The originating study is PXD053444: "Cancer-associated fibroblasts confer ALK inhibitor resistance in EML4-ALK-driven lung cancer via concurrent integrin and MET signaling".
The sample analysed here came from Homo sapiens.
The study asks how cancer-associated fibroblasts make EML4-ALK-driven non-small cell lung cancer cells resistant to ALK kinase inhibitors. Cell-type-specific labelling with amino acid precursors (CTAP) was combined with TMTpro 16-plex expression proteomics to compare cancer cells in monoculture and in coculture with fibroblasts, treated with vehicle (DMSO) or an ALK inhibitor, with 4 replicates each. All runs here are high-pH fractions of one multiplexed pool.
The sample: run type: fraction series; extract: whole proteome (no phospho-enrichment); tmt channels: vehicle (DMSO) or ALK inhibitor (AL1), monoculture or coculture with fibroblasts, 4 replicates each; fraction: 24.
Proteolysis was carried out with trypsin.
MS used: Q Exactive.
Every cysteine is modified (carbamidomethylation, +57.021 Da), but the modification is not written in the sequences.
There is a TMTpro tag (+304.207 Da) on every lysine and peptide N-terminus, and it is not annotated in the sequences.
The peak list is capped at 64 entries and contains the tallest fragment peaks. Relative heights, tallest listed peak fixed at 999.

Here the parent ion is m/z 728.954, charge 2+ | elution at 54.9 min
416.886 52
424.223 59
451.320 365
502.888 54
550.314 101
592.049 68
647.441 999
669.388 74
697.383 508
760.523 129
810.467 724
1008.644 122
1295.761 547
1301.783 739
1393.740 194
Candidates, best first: {"GSTFLPVK": "99%"}
Modified residues: only the fixed ones
Matched intensity: 64%
Backbone bonds with an ion: 5 of 7
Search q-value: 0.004
Source protein: Platelet-derived growth factor receptor alpha (PDGFRA, P16234)
Protein's organism: Homo sapiens
Measured neutral mass: 1455.893 Da
Peaks accounted for: 647.441: y3; 810.467: b5; 697.383: b4; 451.320: y1; 760.523: y4; 1008.644: y6; 550.314: b3; 669.388: a4